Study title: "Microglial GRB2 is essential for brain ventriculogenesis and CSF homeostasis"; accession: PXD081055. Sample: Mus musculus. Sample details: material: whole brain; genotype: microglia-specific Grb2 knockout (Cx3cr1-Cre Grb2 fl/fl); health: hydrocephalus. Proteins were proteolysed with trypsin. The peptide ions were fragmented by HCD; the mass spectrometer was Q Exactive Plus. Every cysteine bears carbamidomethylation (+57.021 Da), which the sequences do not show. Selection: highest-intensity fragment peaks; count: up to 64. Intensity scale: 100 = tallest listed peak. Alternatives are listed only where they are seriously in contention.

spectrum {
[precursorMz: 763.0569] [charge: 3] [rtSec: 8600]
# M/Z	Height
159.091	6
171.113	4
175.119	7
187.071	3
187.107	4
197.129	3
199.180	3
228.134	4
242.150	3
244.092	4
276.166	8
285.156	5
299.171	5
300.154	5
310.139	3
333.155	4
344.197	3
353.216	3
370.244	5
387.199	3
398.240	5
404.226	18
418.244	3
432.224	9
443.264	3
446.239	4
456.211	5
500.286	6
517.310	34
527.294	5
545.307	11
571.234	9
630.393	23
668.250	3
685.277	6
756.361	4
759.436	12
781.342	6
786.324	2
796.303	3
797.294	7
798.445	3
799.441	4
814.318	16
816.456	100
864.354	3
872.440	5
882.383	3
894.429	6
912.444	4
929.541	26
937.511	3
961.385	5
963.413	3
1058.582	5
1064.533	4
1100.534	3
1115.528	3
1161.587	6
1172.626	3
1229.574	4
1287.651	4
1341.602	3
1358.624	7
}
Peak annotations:
  171.113 internal GI
  175.119 y1
  187.071 internal GE
  228.134 internal GIG
  242.150 internal LQ
  244.092 internal QD
  276.166 y2
  299.171 internal GIGA
  300.154 internal EIG
  370.244 a5
  387.199 y3-NH3
  398.240 b5
  404.226 y3
  456.211 internal PTEQ
  500.286 y4-NH3
  517.310 y4
  527.294 b6-H2O
  545.307 b6
  571.234 internal PTEQD
  630.393 y5
  685.277 internal PTEQDN
  759.436 y6
  798.445 y7-H2O
  816.456 y7
  929.541 y8
  1058.582 y9
  1115.528 b11
  1172.626 y10
  1229.574 b12
  1287.651 y11
  1341.602 b13-NH3
  1358.624 b13
Top hit: VGIGAFPTEQDNEIGELLQTR
Match confidence: 0.99
Close rivals: none
PTMs: none
Intensity explained: 70%
Bonds covered: 13 of 20
From protein: Adenylosuccinate synthetase isozyme 2 (Adss2, P46664)
Organism: Mus musculus